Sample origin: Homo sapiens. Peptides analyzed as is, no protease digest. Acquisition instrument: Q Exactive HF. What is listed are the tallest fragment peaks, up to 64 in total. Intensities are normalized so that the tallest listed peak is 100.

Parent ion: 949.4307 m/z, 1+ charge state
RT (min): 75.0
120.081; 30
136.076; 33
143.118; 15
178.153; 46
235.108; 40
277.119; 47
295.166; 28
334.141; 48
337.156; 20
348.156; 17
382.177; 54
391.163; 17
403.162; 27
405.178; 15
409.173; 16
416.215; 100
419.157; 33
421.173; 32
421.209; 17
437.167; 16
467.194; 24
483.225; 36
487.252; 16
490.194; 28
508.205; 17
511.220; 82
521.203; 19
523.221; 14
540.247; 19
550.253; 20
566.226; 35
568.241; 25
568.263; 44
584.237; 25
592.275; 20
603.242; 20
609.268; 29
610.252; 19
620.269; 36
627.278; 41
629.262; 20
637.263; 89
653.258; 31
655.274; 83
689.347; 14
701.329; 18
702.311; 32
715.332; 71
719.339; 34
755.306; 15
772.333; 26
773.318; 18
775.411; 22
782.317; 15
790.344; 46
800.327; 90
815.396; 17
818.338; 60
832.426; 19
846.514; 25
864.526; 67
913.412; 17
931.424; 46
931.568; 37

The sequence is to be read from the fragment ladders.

Given a precursor m/z of 949.4307 and a charge of 1+, the neutral mass equals 948.423 Da.

The y series goes from the C-terminus, and its starting value is water plus a proton (19.018):
y2 295.166: +276.148 = maybe L/I + Y; order not shown
y ion 568.263: +273.097 = maybe S + W; order not shown
y ion 715.332: +147.069 = F
MH+ minus the last y ion: 234.10 = maybe A + Y, or F + S, or H + P; order not shown

From a start of one proton (1.007), the b ions read from the N-terminal end:
b2 235.108: +234.101 = maybe A + Y, or F + S, or H + P; order not shown
b3 382.177: +147.069 = F
b4 511.220: +129.043 = E
b5 568.241: +57.021 = G
b6 655.274: +87.033 = S
b7 818.338: +163.064 = Y
The whole peptide (MH+ - H2O) lies 113.08 above the last b ion, matching L/I

These steps get as far as {234.101}FEGSYL, leaving the gaps open. I and L are not distinguished.

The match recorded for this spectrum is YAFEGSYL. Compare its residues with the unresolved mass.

Gap 234.101 -> YA (234.100)
Calculated mass 948.423 Da; observed 948.423 Da.

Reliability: confident, 99%
Marked peaks: b7-H2O 800.327; b6-H2O 637.263; b6 655.274; b4 511.220; y6 715.332; b7 818.338; b3 382.177; internal-FEG 334.141; prec-H2O 931.424; a7 790.344; y5 568.263; a6 627.278; b2 235.108; a4 483.225; imm Y 136.076; internal-FEGS 421.173; imm F 120.081; y2 295.166; b5 568.241; y5-H2O 550.253; a5 540.247; internal-AFE 348.156; y4-H2O 421.209; internal-EGSY 437.167; internal-AFEG 405.178